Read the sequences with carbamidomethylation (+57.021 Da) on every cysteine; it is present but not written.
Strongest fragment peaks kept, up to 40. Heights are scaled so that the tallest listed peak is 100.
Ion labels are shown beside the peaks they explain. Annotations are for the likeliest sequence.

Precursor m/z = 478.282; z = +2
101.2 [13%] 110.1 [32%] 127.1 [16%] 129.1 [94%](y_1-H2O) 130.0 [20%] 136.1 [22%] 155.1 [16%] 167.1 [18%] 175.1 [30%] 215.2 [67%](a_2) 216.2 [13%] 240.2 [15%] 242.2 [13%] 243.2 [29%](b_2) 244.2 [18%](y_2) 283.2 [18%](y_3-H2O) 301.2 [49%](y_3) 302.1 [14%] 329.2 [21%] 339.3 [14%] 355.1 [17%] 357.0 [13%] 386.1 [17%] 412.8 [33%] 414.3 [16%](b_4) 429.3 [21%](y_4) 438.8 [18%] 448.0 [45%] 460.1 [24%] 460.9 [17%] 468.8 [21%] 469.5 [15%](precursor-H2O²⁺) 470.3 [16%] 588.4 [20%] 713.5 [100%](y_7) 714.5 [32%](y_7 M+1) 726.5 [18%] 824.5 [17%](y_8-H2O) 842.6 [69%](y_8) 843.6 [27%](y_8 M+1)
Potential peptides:
#1 IEGNLKGPK (99%)
Monoisotopic mass: 954.5498 Da
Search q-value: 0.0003
Protein match: AHNAK nucleoprotein (Ahnak, E9Q616)

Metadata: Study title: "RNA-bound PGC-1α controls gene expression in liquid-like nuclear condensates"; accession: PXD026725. The biological material was derived from Mus musculus. The digest was prepared with trypsin. Fragment masses are of low resolution, good to about 0.5 m/z.